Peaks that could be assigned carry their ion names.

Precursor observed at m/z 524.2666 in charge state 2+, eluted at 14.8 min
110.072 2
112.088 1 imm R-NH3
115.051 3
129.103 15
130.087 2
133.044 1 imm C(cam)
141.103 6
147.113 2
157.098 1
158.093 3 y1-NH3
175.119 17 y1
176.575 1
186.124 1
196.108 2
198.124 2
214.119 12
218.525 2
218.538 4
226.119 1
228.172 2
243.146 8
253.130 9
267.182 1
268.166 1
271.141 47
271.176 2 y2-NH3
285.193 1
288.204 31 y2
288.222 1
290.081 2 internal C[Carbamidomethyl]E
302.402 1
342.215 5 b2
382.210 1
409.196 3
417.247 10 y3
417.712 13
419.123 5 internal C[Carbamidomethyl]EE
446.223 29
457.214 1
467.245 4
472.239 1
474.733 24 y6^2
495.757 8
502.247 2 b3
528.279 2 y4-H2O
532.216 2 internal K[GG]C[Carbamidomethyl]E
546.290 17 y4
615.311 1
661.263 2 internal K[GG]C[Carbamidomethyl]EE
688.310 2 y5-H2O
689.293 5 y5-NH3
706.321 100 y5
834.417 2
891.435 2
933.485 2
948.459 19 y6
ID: VK[GG]C[Carbamidomethyl]EELR
Reliability: 0.99
Calculated mass: 1046.5179 Da; Precursor mass error: +0.7 ppm; Matched intensity: 56%; Backbone bonds with an ion: 6 of 6; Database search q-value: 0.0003; Protein: Volume-regulated anion channel subunit LRRC8E (LRRC8E, Q6NSJ5); Position in protein: 491-497; Taxon: Homo sapiens; Precursor neutral mass: 1046.519 Da; Stretches of unproven order: none

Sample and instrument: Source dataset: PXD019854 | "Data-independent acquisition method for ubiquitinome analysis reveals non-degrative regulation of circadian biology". The analysed material came from Homo sapiens. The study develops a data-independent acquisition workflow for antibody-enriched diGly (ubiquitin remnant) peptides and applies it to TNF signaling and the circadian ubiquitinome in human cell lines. Recorded for this sample: strain: U2OS; material: cells; treatment: MG132 (proteasome inhibitor); dose: 10 µM; time: 4 h; medium: DMEM with 10% fetal bovine serum; extract: diGly (K-ε-GG) antibody enrichment; fraction: pool P2. Peptides were generated by digestion with trypsin. Fragmentation by HCD; spectra measured on Q Exactive.